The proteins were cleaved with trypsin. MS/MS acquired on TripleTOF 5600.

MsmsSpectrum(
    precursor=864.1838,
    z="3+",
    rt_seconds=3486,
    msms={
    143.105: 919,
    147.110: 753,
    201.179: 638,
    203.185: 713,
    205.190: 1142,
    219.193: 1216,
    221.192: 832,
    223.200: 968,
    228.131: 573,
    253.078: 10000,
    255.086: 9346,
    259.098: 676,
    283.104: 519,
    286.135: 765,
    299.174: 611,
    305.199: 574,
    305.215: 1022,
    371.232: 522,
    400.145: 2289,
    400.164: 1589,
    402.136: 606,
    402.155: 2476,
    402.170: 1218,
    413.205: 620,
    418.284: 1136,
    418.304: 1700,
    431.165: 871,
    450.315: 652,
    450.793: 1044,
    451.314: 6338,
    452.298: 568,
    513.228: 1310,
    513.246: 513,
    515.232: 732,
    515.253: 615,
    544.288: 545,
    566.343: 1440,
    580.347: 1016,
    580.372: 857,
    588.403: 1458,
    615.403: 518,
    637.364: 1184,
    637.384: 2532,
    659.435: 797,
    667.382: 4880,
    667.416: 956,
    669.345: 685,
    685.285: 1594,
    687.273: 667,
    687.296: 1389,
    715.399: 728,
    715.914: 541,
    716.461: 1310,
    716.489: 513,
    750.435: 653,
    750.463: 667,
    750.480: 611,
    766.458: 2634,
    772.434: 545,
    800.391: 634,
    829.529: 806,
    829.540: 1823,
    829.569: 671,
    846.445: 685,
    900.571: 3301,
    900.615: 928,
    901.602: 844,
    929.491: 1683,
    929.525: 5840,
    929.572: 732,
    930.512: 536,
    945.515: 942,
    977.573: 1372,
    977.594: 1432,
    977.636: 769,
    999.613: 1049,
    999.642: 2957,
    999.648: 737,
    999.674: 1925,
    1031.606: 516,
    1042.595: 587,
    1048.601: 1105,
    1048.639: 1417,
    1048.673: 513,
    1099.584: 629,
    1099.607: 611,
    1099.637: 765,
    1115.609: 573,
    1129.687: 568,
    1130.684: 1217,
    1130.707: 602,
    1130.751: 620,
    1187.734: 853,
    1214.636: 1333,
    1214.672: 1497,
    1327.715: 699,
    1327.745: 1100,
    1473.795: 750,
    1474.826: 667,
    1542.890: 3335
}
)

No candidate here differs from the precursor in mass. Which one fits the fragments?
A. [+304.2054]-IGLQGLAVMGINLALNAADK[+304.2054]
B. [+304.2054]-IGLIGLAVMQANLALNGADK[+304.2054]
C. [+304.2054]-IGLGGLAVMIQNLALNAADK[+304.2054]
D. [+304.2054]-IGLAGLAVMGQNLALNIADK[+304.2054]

Answer: D
Looking at matched b and y ions, we get 7 for A, 6 for B, 6 for C and 16 for D.

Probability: 99%
Marked peaks:
418.304 → b1
451.314 → y1
566.343 → y2
588.403 → b3
637.384 → y3
659.435 → b4
716.461 → b5
750.463 → y4
829.540 → b6
900.571 → b7
929.525 → y15-NH3++
977.594 → y6
999.648 → b8
1031.606 → y7-NH3
1048.639 → y7
1130.684 → b9
1187.734 → b10
1542.890 → b13